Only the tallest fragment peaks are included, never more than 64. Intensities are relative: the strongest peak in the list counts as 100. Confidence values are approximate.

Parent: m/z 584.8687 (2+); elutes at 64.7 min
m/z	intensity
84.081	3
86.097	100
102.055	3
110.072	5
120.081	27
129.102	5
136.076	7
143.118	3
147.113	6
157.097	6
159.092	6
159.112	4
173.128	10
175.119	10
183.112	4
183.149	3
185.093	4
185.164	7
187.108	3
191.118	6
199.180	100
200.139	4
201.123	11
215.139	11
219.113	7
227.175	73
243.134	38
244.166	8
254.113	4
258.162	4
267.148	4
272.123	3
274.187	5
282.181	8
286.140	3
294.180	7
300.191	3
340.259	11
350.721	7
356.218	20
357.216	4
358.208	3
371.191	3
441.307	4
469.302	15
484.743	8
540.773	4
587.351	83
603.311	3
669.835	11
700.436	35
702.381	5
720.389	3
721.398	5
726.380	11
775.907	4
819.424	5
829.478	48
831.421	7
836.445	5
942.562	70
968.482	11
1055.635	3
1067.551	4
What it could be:
  LIIELPLTTR [99%]
Molecular formula: C54H97N13O15; Theoretical neutral mass: 1167.7227 Da; Explained intensity: 70%; Backbone bonds with an ion: 5 of 9; Protein match: Vitellogenin domain-containing protein (PSYICH_LOCUS4632, A0A9P0G871); Location: 2694-2703; Measured neutral mass: 1167.723 Da
Peak annotations:
86.097	immonium L/I
199.180	a2
587.351	y5
227.175	b2
942.562	y8
829.478	y7
243.134	internal IE
700.436	y6
356.218	internal IIE
469.302	b4
215.139	internal LT
340.259	b3
175.119	y1
294.180	y5^2
350.721	y6^2
441.307	a4
102.055	immonium E

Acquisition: The biological material was derived from Psylliodes chrysocephalus. The sample: material: whole body, adult females (pool of 4). Protease used: trypsin. Measured on Q Exactive (HCD).